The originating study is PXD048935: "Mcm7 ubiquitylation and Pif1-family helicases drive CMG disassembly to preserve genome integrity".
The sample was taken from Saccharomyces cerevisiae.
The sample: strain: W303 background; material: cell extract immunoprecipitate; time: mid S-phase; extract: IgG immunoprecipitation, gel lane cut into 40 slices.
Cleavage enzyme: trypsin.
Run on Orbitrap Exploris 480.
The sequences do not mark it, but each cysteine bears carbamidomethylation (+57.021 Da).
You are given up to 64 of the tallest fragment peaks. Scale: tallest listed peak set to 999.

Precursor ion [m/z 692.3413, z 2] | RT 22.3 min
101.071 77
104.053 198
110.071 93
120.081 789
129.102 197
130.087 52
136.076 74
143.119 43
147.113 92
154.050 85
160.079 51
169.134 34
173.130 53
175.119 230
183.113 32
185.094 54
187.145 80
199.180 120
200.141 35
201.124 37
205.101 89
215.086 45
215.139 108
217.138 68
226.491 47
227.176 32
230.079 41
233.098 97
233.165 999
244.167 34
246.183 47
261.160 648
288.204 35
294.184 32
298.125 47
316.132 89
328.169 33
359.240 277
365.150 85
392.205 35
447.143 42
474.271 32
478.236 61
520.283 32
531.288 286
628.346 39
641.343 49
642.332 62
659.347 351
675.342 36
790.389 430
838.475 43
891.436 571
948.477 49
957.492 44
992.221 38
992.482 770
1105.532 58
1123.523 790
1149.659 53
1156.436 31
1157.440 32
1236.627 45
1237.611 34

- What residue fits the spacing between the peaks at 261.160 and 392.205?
  Between the peaks lies a gap of 131.045, matching methionine (M), for which the residue mass is 131.040.

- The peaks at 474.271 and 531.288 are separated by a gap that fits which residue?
  The distance between the peaks is 57.017, which fits the residue mass of glycine (G), 57.021.

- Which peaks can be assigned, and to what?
  y1 175.12
y2 288.20
y3 359.24
y4 474.27
y5 531.29
y6 659.35
y7 790.39
y8 891.44
y9 992.48
y10 1123.52
b2 261.16
b3 392.21
y6-18 641.34
a2 233.17
internal MT-28 205.10
internal MT-18 215.09
internal MT 233.10
Imm-Q 101.07
Imm-M 104.05
Imm-F 120.08

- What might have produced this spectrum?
  - FLMTTMQGDALR 0.99

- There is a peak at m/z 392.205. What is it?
  m/z 392.205: b3, the first 3 residues (FLM), charge 1+.

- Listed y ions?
  y1, y2, y3, y4, y5, y6, y7, y8, y9 and y10.

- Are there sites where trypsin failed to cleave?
  None were missed.